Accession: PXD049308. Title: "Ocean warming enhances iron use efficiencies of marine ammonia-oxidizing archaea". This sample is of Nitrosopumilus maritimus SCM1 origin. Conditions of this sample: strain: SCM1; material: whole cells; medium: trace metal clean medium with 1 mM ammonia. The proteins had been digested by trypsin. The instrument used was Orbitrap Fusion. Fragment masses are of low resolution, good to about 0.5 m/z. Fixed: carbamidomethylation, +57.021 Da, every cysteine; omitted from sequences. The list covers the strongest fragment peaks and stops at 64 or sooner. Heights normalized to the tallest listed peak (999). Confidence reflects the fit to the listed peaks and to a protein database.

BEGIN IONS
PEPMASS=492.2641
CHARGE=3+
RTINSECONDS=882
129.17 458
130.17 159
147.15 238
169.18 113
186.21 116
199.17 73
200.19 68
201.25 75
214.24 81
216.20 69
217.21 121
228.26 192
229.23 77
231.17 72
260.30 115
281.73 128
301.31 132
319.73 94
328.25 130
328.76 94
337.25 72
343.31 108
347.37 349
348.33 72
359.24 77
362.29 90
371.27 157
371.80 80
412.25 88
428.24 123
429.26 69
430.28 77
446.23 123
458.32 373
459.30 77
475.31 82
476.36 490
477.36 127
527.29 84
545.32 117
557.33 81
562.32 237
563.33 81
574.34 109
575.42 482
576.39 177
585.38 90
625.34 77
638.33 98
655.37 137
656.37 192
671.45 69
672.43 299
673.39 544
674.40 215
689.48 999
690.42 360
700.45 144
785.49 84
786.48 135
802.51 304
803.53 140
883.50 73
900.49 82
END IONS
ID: VKDDSQLNVESLK [0.99]
Modifications: none
Formula: C62H107N17O24
Matched intensity: 66%
Bonds covered: 11 of 12
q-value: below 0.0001
Protein: pyruvate, phosphate dikinase (Nmar_0951, A9A2D6)
Neutral mass: 1473.770 Da
Order taken from the database: V1-K2
What each peak is: y6 at 689.48; b6 at 673.39; y4 at 476.36; y5 at 575.42; y1-H2O at 129.17; b4 at 458.32; y6 isotope at 690.42; y3 at 347.37; y7 at 802.51; y6-NH3 at 672.43; y1 at 147.15; b6 isotope at 674.40; b2 at 228.26; y5 isotope at 576.39; y7 isotope at 803.53; b6-H2O at 655.37; b7 at 786.48; b6-H2O^2+ at 328.25; y4 isotope at 477.36; b5 at 545.32; y2 at 260.30; b3 at 343.31; b5-H2O at 527.29; y7-NH3 at 785.49; b8 at 900.49; a4 at 430.28; b8-NH3 at 883.50; b6^2+ at 337.25; y6-H2O at 671.45